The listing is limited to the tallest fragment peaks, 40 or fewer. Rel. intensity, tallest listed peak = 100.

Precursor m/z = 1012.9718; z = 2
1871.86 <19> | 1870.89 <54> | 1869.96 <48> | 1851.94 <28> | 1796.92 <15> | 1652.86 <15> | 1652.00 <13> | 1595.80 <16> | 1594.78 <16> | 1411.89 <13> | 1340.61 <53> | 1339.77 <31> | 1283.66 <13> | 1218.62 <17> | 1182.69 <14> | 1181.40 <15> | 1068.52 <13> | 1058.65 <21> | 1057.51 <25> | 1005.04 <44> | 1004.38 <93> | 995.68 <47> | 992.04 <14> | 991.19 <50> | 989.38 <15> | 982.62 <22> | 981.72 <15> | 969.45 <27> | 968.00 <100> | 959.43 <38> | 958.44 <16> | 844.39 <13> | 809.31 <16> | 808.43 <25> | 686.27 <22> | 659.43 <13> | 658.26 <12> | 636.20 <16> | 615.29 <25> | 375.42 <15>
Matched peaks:
375.42	y3
636.20	y5
808.43	y7
1181.40	y10
1339.77	y12
1594.78	y15
615.29	b5
686.27	b6
844.39	b8
958.44	b9
1057.51	b10
658.26	a6
1004.38	prec-H2O 2+
809.31	y7 13C
1058.65	b10 13C
1595.80	y15 13C
Candidates: {"[TMT6plex]-GSGPSAGTNVC[Carbamidomethyl]TATC[Carbamidomethyl]AER": "near certain"}
PTMs: a TMT 6/10/11-plex tag on the N-terminus, carbamidomethylation on C11 and carbamidomethylation on C15 | Molecular formula: C76[13C]4H134N25[15N]O31S2 | Monoisotopic mass: 2023.9254 Da | Mass error: +1.8 ppm | Explained intensity: 35% | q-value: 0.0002 | Protein: Telomere length regulation protein conserved domain-containing protein (PAPYR_6930, A0ABQ8UE57) | Location: 1291-1308 | Taxon: Paratrimastix pyriformis | Neutral mass: 2023.929 Da

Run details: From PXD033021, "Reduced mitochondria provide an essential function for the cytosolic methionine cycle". The sample was taken from Paratrimastix pyriformis. Sample details: material: cells; tmt channels: differential centrifugation subcellular fractions (LOPIT). Protease used: trypsin. MS instrument: Orbitrap Fusion | fragmentation: CID. Fragment tolerance: 0.5 m/z.